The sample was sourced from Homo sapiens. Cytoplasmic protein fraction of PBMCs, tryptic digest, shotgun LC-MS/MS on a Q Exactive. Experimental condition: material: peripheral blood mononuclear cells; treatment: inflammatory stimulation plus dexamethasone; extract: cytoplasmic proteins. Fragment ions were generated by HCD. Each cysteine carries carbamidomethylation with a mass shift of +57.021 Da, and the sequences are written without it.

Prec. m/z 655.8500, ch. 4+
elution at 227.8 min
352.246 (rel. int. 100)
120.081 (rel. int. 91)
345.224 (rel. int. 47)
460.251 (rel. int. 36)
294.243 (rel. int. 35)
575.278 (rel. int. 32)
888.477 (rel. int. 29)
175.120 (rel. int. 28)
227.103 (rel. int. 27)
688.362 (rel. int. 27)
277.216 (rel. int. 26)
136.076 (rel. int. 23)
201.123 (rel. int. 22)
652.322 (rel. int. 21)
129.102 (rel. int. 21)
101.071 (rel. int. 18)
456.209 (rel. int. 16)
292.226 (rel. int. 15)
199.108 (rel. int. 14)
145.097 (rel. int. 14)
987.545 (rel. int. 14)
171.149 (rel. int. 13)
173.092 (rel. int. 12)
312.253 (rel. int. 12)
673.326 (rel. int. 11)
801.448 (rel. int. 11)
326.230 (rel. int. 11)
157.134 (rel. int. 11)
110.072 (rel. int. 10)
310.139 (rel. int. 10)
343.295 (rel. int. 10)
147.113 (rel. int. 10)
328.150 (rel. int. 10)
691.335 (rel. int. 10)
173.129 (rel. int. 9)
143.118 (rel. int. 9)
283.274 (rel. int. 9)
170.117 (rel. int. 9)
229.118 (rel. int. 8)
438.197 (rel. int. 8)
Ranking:
1. TATFAQALQFVPETQVSLLDN[+0.9840]GLR (confidence 0.90)
Mods: deamidation on N21 | Monoisotopic mass: 2619.3544 Da | Mass error: +6.3 ppm | Bonds covered: 10 of 23 | Protein match: Cytochrome b-c1 complex subunit 1, mitochondrial (UQCRC1, P31930) | Organism: Homo sapiens | Order not shown by the fragments: T1-A2, T3-A7, L8-Q15, G22-L23
Annotation:
m/z 101.071: Imm-Q
m/z 120.081: Imm-F
m/z 145.097: a2
m/z 173.092: b2
m/z 173.129: int. SL-CO
m/z 175.120: y1
m/z 199.108: int. PE-CO
m/z 201.123: int. SL
m/z 227.103: int. PE
m/z 229.118: int. LD
m/z 310.139: int. PET-H2O
m/z 328.150: int. PET
m/z 345.224: y3
m/z 456.209: int. PETQ
m/z 460.251: y4
m/z 575.278: y5
m/z 673.326: b7-H2O
m/z 688.362: y6
m/z 691.335: b7
m/z 801.448: y7
m/z 888.477: y8
m/z 987.545: y9